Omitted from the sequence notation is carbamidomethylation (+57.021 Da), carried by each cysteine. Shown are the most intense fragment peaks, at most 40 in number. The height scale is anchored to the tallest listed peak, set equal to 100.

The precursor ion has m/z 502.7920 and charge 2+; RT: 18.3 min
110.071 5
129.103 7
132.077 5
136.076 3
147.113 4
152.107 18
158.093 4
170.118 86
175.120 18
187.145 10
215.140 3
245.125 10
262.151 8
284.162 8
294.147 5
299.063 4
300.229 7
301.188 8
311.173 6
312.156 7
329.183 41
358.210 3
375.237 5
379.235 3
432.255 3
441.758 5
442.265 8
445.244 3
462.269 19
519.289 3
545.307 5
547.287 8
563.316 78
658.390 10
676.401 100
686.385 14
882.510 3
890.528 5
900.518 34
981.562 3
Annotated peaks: {"y1-NH3": 158.093, "y1": 175.120, "int LT-CO": 187.145, "int LT": 215.140, "y2-NH3": 245.125, "y2": 262.151, "a2": 301.188, "b2-H2O": 311.173, "b2-NH3": 312.156, "b2": 329.183, "y3-NH3": 358.210, "y3": 375.237, "b3": 442.265, "y4-NH3": 445.244, "y4": 462.269, "y5-H2O": 545.307, "y5": 563.316, "y6-H2O": 658.390, "y6": 676.401, "y7": 890.528}
Leading candidate: NK[+86.0368]LTSLSR - 90%
PTMs: hydroxyisobutyrylation on K2
Monoisotopic mass: 1003.5662 Da
Mass error: +3.2 ppm
Share of listed intensity explained: 61%
Backbone bonds with an ion: 7 of 7
Protein match: BDNF/NT-3 growth factors receptor (Ntrk2, P15209)
Precursor neutral mass: 1003.569 Da
Order not fixed by the main ion series: none

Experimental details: Origin (species): Mus musculus. The protease here was trypsin. Note that the data were acquired on Q Exactive Plus with HCD fragmentation.